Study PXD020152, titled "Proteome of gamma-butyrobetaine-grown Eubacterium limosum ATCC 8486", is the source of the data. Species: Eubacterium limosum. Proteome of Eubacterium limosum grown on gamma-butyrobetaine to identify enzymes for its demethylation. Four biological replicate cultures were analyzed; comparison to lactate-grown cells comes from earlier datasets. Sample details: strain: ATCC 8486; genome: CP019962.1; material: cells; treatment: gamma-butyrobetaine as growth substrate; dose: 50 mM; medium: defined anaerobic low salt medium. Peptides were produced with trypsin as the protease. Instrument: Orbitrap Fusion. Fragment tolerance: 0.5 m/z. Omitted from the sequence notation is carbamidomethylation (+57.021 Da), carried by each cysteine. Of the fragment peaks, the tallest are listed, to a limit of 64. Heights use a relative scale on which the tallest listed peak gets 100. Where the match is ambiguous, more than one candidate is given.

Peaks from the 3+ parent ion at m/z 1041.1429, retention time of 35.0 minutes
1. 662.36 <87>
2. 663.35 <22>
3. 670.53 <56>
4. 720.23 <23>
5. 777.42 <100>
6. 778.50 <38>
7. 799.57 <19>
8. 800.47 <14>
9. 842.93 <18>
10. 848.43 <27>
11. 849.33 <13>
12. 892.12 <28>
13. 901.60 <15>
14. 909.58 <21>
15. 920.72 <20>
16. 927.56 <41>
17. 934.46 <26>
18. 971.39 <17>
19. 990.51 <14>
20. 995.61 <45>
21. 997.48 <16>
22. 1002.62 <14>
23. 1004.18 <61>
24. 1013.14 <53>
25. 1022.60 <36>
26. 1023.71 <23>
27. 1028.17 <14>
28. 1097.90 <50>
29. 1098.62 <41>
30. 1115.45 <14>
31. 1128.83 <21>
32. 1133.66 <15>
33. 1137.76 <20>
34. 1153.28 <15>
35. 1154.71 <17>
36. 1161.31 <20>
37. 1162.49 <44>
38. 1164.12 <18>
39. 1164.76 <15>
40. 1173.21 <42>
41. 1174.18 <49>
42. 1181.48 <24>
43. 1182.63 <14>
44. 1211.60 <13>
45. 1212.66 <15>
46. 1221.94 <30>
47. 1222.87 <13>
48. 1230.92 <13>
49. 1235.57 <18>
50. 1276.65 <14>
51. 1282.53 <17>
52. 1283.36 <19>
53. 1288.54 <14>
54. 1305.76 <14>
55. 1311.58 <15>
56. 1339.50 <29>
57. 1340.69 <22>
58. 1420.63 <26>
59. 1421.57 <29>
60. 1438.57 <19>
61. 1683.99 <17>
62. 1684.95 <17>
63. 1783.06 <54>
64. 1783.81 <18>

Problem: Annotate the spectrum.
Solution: 662.36 is y5, 777.42 is y6 +D, 848.43 is y7 +A, 995.61 is y8 +F, 1181.48 is y10 +GE, 1282.53 is y11 +T, 1339.50 is y12 +G, 670.53 is y12^2, 1438.57 is y13 +V, 1013.14 is y19^2, 1133.66 is y22^2 +AIG, 1162.49 is y23^2 +G, 1211.60 is y24^2 +V, 1311.58 is y26^2 +AE, 799.57 is b8, 927.56 is b10 +GA, 1154.71 is b13 +IGG, 1683.99 is b18, 1783.06 is b19 +V, 892.12 is b19^2, 920.72 is b20^2 +G, 971.39 is b21^2 +T, 1137.76 is b24^2 +GEF, 1173.21 is b25^2 +A, 1230.92 is b26^2 +D, 1420.63 is y13-H2O, 1421.57 is y13-NH3, 1004.18 is y19-H2O^2, 909.58 is b10-H2O, 1022.60 is b11-H2O, 990.51 is b22-H2O^2, 1128.83 is b24-H2O^2, 1164.12 is b25-H2O^2, 1097.90 is y21^2 or b12, 663.35 is y5 isotope, 778.50 is y6 isotope, 849.33 is y7 isotope, 1023.71 is b11-H2O isotope, 1182.63 is y10 isotope, 1340.69 is y12 isotope, 1684.95 is b18 isotope

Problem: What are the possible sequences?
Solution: {"GLSLEAEVGAIGGEEDGVVGTGEFADPEECK": "99%"}

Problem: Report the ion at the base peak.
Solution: The ion observed at m/z 777.42 is y6. It represents the last 6 residues (DPEECK), charge 1+.